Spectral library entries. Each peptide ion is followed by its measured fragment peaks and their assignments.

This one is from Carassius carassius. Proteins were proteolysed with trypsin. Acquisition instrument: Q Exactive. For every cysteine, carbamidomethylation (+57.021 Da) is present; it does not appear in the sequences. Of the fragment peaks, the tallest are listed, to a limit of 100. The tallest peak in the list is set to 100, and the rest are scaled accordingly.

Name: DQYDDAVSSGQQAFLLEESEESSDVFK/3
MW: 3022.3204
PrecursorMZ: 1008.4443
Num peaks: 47
162.520 6
162.566 13
199.071 8
199.181 5
227.067 6 b2-17
243.130 5
244.093 36 b2
273.119 6 int(SGQ)
276.172 8 y2-18
286.141 6 int(DAV)
294.180 51 y2
309.543 5
328.111 7
339.207 7
393.250 8 y3
407.154 8 b3
418.767 26
419.693 11
420.826 8
488.208 8
508.277 17 y4
546.964 12
559.248 11
595.305 23 y5
650.246 13
650.333 9
682.338 43 y6
690.255 10
706.315 10
708.249 36 b6
720.722 9
759.410 13
780.918 10
807.325 45 b7
811.386 43 y7
863.473 32
863.958 15
940.420 56 y8
989.524 20
1027.452 100 y9
1156.500 53 y10
1157.490 15
1161.541 16
1285.539 92 y11
1337.615 16
1398.631 52 y12
1399.616 17
Estimated probability: 99%

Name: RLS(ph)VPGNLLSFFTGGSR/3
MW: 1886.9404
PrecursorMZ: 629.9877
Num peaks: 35
151.834 3
162.555 3
162.598 6
186.128 3
207.112 6 int(SF-28)
214.512 3
235.107 4 int(SF)
269.122 6 int(PGN)
307.051 4
330.901 4
367.703 4
375.734 5
376.192 8 y4
410.245 8 b8-98(2+)
418.808 8
438.280 29 b4-98
459.236 15 b8(2+)
469.884 5
477.241 10 y5
546.959 6
547.041 6
577.049 5
624.308 40 y6
650.427 20
706.405 9 b7-98
771.376 28 y7
800.904 6
804.373 67 b7
819.487 9 b8-98
858.411 100 y8
865.034 6
917.462 24 b8
971.494 12 y9
1682.234 11
1695.893 11
Estimated probability: 99%

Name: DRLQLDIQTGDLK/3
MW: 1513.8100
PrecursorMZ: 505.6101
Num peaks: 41
162.396 4
162.450 2
167.120 2
180.943 2
187.108 2
201.123 4 int(LD-28)
213.088 2
213.157 2
218.095 2
226.154 2
229.118 3 int(LD)
255.109 4 b2-17
260.197 18 y2
274.104 4 int(TGD)
275.182 3
288.200 2
299.062 2
349.883 2
371.198 3 b6(2+)
374.902 3
385.216 3 b3
400.985 5
402.246 3
418.661 3
418.996 44
432.247 5 y4
453.264 3
513.279 32 b4
531.488 4
533.293 27 y5
626.361 5 b5
643.345 4 y6-18
644.328 17 y6-17
649.621 12
661.354 14 y6
741.389 100 b6
854.470 13 b7
899.466 4
951.530 4
1053.103 5
1528.205 5
Estimated probability: 99%

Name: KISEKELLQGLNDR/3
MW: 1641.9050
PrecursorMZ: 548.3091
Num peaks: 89
154.086 2
157.084 3
162.394 5
162.450 2
168.950 2
174.243 2
174.468 2
175.119 14 y1
181.061 2
183.077 4
183.112 3 int(IS-18)
185.093 2
197.165 5
200.104 2
201.123 3 int(IS)
208.098 2
211.108 2
213.087 15
216.098 3
225.123 5
226.155 13
228.134 4 int(LN)
239.114 4
240.135 3 int(EK-18)
242.150 10 int(LQ)
244.166 55
251.152 2
258.144 10 int(EK)
285.168 9 b5-17(2+)
294.859 3
308.136 2
324.119 4
327.172 3
340.195 3
345.651 2
357.249 16
357.660 3
388.256 3
404.185 4 y3
409.209 3
413.266 5
414.743 3 b7(2+)
418.588 6
420.679 4
442.178 3
448.786 3
457.289 13
459.709 4
472.278 3
474.220 3 int(SEKE)
480.268 4
499.256 3 y4-18
507.231 5
512.239 3
538.299 5
550.262 3
569.330 100 b5-17
574.294 58 y5
587.304 6
593.336 6 y10(2+)
620.312 14
649.563 6
651.337 3
655.369 4
673.853 5
679.375 5
680.366 24
681.349 6
685.325 28 y6-17
692.360 4 y12-18(2+)
697.379 13 b6-18
701.366 14 y12(2+)
701.853 4
702.356 39 y6
749.358 24
757.397 4
775.380 5
796.459 6
809.930 5
815.441 30 y7
846.681 3
847.333 36
848.325 6
928.526 6 y8
946.417 5
1057.554 16 y9
1642.917 7 parent
1948.982 13
2059.005 13
Estimated probability: 99%